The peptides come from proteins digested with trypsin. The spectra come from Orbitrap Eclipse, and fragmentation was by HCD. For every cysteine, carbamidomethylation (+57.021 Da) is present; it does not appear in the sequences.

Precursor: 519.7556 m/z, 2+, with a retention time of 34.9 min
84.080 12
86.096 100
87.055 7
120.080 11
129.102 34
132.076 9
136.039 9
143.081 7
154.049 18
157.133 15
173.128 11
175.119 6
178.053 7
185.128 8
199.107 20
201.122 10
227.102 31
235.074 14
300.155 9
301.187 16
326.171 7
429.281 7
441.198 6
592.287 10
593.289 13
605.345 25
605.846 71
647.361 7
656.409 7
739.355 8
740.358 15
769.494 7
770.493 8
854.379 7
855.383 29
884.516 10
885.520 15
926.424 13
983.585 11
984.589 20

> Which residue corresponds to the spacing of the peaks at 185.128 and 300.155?
The two peaks differ by 115.027; this matches aspartate (D), residue mass 115.027.

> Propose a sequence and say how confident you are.
LADFGSCLR - high, 98%

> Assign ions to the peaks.
86.096 L/I immonium | 120.080 F immonium | 157.133 a2 | 175.119 y1 | 185.128 b2 | 300.155 b3 | 592.287 y5 | 739.355 y6 | 854.379 y7
Likely interfering peptide: ISM[Oxidation]PEVDLNLKGPK [z=3] - 201.122 b2 | 301.187 y3 | 429.281 y4 | 656.409 y6 | 769.494 y7 | 884.516 y8 | 983.585 y9